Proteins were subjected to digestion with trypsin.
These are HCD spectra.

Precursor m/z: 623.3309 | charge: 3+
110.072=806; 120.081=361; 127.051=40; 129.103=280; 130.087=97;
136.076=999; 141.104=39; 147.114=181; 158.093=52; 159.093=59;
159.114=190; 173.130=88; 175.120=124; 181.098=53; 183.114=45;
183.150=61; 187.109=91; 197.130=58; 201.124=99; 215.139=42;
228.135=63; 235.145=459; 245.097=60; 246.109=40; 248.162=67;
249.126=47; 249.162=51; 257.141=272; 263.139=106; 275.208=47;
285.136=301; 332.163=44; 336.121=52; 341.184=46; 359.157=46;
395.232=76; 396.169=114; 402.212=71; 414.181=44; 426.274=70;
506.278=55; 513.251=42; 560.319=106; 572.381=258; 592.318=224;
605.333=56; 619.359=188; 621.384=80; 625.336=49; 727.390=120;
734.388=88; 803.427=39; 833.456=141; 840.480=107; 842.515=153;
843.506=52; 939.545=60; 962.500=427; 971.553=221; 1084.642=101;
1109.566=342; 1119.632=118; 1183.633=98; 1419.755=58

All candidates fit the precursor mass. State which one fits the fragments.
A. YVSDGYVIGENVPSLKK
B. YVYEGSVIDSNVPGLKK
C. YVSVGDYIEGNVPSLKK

C; YVSVGDYIEGNVPSLKK.

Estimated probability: 99%
Ion assignments: y1-H2O (129.103) | y1-NH3 (130.087) | imm Y (136.076) | y1 (147.114) | a2 (235.145) | b2 (263.139) | y2 (275.208) | b3-H2O (332.163) | int. GDY (336.121) | int. SVGD (359.157) | int. PSLK (426.274) | y5 (572.381) | y15^2 (803.427) | y8 (842.515) | y9 (971.553) | y10 (1084.642) | y13 (1419.755)
Likely co-fragmented peptide: HFEVDLSPFR, charge 2, m/z 623.81; its peaks: y1 (175.120) | b2 (285.136) | b3 (414.181) | y4 (506.278) | b4 (513.251) | y5 (619.359) | y6 (734.388) | y7 (833.456) | y8 (962.500) | y9 (1109.566)